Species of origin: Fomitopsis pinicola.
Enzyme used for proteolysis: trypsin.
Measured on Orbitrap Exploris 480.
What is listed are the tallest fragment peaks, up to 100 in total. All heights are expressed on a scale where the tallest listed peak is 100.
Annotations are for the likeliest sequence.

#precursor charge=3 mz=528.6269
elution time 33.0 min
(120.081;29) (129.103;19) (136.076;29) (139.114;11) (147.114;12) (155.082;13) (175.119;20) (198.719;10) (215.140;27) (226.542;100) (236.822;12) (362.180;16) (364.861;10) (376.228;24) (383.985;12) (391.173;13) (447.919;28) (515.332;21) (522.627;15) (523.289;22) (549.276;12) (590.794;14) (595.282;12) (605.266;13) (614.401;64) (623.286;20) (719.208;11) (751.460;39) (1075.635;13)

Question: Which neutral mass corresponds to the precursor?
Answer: Using (m/z − 1.00728) × 3, the mass is 1582.859 Da.

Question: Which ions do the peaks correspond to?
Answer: y1 at 175.119 | y4 at 515.332 | y5 at 614.401 | y6 at 751.460 | y9 at 1075.635 | y11^3+ at 447.919 | b5 at 623.286 | b3-H2O at 362.180 | b5-H2O at 605.266 | b10-NH3^2+ at 590.794 | a2 at 215.140 | a5 at 595.282 | p-H2O^3+ at 522.627

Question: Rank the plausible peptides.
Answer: EIHENPIHVQVIR, 99%